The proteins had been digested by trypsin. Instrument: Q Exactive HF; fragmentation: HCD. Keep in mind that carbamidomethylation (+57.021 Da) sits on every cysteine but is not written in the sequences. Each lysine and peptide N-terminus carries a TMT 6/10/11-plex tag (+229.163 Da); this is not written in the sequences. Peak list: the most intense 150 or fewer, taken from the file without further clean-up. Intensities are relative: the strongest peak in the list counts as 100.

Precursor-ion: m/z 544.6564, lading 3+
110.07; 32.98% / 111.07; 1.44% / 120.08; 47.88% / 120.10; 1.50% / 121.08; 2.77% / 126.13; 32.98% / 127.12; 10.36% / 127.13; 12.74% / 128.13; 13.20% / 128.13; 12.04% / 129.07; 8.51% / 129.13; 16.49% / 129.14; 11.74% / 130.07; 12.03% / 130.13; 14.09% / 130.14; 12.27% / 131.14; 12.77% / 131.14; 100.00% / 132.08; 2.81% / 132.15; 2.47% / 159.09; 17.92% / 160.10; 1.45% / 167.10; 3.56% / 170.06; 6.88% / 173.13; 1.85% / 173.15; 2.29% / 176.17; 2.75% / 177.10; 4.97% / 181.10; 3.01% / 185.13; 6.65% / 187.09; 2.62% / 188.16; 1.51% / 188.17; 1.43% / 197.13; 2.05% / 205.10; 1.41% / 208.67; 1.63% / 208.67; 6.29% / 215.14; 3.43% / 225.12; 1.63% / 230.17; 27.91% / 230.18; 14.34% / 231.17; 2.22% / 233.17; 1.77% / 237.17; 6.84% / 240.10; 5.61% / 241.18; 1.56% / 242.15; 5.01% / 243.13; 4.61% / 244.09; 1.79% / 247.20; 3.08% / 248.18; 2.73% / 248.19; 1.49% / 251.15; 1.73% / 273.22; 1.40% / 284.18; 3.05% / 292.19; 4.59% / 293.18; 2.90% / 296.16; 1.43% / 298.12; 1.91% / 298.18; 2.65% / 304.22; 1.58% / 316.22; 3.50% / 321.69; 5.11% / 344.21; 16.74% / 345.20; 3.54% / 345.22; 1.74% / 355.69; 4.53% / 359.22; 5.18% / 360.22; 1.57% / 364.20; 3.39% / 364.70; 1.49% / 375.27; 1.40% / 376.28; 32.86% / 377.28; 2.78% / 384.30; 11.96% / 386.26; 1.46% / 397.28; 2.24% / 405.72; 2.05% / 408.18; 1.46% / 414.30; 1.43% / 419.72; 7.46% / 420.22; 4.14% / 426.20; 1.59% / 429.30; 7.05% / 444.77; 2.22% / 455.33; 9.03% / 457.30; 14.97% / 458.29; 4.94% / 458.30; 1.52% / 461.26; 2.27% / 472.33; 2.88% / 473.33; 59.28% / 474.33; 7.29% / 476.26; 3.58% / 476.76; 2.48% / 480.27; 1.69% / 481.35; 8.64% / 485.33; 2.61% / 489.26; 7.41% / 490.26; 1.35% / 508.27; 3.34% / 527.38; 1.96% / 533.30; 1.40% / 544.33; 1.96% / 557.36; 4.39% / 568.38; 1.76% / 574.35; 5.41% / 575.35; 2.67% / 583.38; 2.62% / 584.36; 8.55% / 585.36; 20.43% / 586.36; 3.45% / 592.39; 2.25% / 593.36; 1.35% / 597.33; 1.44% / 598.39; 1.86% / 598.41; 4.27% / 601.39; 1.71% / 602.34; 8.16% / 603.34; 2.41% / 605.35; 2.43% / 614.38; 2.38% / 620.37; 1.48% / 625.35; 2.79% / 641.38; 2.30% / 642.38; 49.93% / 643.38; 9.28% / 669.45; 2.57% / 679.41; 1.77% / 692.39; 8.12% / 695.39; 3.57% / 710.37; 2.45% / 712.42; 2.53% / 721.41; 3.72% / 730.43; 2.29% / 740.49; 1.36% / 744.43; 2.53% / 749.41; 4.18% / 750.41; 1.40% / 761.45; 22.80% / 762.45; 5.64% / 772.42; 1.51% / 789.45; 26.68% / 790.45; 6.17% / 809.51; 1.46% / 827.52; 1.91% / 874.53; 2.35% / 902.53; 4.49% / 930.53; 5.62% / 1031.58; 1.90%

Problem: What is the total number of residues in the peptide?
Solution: Its length is 10 residues.

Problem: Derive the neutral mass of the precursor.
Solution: By the relation M = (m/z − 1.00728) × 3, M is 1630.947 Da.

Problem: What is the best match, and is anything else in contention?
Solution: NLQGFLEQPK - 99%

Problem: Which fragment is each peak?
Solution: 120.08 is imm(F), 121.08 is imm(F) M+1, 126.13 is reporter ion, 127.12 is reporter ion, 127.13 is reporter ion, 128.13 is reporter ion, 128.13 is reporter ion, 129.13 is reporter ion, 129.14 is reporter ion, 130.13 is reporter ion, 130.14 is reporter ion, 131.14 is reporter ion, 131.14 is reporter ion, 132.15 is reporter ion M+1, 177.10 is int(GF-28), 205.10 is int(GF), 215.14 is int(LE-28), 225.12 is int(LE-18), 230.17 is tag ion, 231.17 is tag ion M+1, 237.17 is y2(2+), 242.15 is int(LQ), 243.13 is int(LE), 316.22 is a1, 344.21 is b1, 345.22 is b1 M+1, 376.28 is y1, 377.28 is y1 M+1, 429.30 is a2, 457.30 is b2, 458.30 is b2 M+1, 473.33 is y2, 557.36 is a3, 583.38 is y3-18, 584.36 is y3-17, 585.36 is b3, 586.36 is b3 M+1, 601.39 is y3, 614.38 is a4, 625.35 is b4-17, 642.38 is b4, 643.38 is b4 M+1, 712.42 is y4-18, 730.43 is y4, 761.45 is a5, 762.45 is a5 M+1, 772.42 is b5-17, 789.45 is b5, 790.45 is b5 M+1, 874.53 is a6, 902.53 is b6, 1031.58 is b7

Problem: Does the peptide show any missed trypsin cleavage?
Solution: No missed cleavages.

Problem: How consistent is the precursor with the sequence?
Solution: With a calculated m/z of 544.6556, the error comes to +1.6 ppm.

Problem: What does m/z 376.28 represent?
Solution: Ion: y1. m/z: 376.28. Corresponds to the last residue (K), charge 1+.